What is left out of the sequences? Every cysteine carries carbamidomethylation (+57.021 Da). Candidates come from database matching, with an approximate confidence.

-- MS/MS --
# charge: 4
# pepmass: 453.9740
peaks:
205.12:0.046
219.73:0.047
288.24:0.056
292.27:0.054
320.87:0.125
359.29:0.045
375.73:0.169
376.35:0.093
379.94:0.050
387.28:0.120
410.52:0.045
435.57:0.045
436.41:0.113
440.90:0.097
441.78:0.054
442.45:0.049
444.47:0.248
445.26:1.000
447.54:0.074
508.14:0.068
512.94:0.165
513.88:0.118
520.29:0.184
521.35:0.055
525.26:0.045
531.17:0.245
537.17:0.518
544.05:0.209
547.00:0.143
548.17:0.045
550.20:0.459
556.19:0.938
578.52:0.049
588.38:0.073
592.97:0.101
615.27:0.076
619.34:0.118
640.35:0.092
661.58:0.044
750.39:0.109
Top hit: FGSSLHTVQSESDYKK
Confidence: strong, 90%
Mods: none
Calculated monoisotopic mass: 1811.8690 Da
Intensity explained: 31%
Backbone bonds with an ion: 7 of 15
Ions assigned: 205.12 is b2; 219.73 is y3++; 292.27 is b3; 320.87 is y5++; 537.17 is y14+++; 556.19 is y15+++; 592.97 is y10++; 640.35 is y5; 661.58 is y11++

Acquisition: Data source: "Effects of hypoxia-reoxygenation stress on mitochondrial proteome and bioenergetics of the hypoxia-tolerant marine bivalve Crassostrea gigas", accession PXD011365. Material from Magallana gigas was analysed. Sample conditions: material: gill mitochondria; extract: phosphoprotein-enriched mitochondrial proteins. Digestion protease: trypsin. MS2 resolution: low (0.5 m/z tolerance).